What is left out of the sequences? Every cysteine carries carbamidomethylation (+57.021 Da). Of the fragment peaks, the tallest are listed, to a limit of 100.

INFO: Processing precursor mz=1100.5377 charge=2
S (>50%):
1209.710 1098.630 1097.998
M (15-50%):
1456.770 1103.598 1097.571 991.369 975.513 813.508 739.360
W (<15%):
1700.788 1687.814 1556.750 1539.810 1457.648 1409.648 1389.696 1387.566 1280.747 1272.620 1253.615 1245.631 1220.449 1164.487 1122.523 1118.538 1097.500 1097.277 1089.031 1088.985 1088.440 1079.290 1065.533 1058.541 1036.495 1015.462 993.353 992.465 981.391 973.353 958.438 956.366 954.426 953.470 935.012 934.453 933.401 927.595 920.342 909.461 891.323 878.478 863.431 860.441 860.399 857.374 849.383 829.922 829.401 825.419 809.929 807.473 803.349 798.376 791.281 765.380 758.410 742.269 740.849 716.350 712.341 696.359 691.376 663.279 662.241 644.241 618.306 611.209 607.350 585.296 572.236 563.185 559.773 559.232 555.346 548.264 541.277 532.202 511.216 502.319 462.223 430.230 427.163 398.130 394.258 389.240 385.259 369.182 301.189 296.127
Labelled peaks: 389.24 y3, 502.32 y4, 813.51 y7, 1209.71 y11, 1280.75 y12, 563.19 b5, 662.24 b6, 791.28 b7, 920.34 b8, 991.37 b9, 1088.44 b10, 1387.57 b13, 398.13 b4-18, 644.24 b6-18, 973.35 b9-18
Plausible peptides:
1) EGDNM[+15.9949]VEEAPADIPTLLELK, probability 0.90
PTMs: oxidation on M5 | Formula: C94H154N22O36S | Theoretical neutral mass: 2199.0617 Da | Intensity explained: 22% | Backbone bonds with an ion: 9 of 19 | Precursor neutral mass: 2199.061 Da | Order not shown by the fragments: E1-M5, A11-I13, P14-L16, E18-K20

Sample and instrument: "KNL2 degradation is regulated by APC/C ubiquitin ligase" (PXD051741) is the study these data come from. This sample is of Arabidopsis thaliana origin. The sample: extract: IgG bead affinity purification, in-gel tryptic digest. Digestion enzyme: trypsin. Spectra were acquired on maXis.